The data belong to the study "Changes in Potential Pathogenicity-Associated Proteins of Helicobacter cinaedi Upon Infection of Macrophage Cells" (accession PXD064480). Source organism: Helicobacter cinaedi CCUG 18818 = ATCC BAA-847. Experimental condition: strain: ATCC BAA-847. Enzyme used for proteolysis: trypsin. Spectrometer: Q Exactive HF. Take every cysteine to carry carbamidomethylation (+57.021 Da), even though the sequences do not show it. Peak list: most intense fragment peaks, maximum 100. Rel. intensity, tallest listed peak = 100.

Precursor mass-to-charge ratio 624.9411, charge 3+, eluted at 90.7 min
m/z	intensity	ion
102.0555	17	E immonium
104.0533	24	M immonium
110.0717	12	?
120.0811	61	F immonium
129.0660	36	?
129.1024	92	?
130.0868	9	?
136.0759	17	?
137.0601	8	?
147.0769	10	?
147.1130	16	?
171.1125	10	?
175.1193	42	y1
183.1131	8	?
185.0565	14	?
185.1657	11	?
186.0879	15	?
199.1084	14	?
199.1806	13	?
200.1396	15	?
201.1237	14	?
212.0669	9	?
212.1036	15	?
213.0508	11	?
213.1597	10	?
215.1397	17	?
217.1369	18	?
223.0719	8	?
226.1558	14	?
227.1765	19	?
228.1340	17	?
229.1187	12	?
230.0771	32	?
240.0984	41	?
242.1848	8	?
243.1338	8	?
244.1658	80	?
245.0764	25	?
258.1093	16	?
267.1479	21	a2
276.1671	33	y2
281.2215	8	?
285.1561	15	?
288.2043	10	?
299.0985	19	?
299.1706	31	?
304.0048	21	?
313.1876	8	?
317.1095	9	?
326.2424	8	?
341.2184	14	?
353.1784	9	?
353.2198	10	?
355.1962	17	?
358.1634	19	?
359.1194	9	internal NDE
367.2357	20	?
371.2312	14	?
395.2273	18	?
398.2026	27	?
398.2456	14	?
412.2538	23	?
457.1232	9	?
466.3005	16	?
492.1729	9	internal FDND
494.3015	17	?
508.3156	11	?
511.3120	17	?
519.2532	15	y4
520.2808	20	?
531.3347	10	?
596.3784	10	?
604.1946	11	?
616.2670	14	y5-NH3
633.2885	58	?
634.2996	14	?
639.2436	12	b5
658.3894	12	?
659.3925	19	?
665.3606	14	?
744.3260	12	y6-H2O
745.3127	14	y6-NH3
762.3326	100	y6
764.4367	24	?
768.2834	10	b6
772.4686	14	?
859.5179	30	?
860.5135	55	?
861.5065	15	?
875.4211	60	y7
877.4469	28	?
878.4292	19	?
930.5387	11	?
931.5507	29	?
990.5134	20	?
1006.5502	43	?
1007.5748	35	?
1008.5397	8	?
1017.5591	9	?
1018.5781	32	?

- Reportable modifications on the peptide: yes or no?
  None to report.

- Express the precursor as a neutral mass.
  It is 1871.801 Da, since (m/z − 1.00728) × 3 gives that value.

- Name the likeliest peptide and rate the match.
  1. FFDNDEVMIENNETR, probability 99%

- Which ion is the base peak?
  Ion y6 is the peak at m/z 762.3326: the last 6 residues (ENNETR), charge 1+.

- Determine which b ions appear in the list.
  b5 and b6.